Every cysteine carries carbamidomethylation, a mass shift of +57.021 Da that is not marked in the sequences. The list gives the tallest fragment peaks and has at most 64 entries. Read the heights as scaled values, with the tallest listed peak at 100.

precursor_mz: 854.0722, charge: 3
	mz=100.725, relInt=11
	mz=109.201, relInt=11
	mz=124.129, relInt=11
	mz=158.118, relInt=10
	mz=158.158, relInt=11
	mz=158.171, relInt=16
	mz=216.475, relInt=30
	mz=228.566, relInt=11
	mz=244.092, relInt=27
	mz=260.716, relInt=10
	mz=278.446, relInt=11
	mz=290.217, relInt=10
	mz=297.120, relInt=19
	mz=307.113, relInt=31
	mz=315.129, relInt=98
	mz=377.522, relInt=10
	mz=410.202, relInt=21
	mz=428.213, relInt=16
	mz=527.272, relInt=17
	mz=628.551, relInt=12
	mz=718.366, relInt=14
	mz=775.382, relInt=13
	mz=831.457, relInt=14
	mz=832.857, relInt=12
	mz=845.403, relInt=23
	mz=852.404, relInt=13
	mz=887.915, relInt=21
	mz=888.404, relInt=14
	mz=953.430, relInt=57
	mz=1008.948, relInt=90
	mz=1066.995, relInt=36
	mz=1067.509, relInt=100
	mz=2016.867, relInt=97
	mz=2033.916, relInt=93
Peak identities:
- y7, 775.38
- y16^2, 852.40
- y17^2, 887.92
- y18^2, 953.43
- y19, 2033.92
- y20^2, 1067.00
- b2, 244.09
- b3, 315.13
- b4, 428.21
- b5, 527.27
- y8-H2O, 888.40
- y19-NH3, 2016.87
- y19-NH3^2, 1008.95
- b3-H2O, 297.12
- b4-H2O, 410.20
Proposed sequence: ENALVQMADGNQAQLAMSHLN(-nh3)GHK (30%)
Measured neutral mass: 2559.195 Da

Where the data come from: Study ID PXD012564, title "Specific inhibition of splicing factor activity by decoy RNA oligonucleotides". Sample organism: Homo sapiens. Sample details: strain: HEK293; material: nuclear extract; extract: biotinylated RNA oligonucleotide pull-down. Cleavage enzyme: trypsin. What were the spectra measured on? Q Exactive. Fragment m/z values are singly charged equivalents where a charge could be assigned, and as recorded otherwise.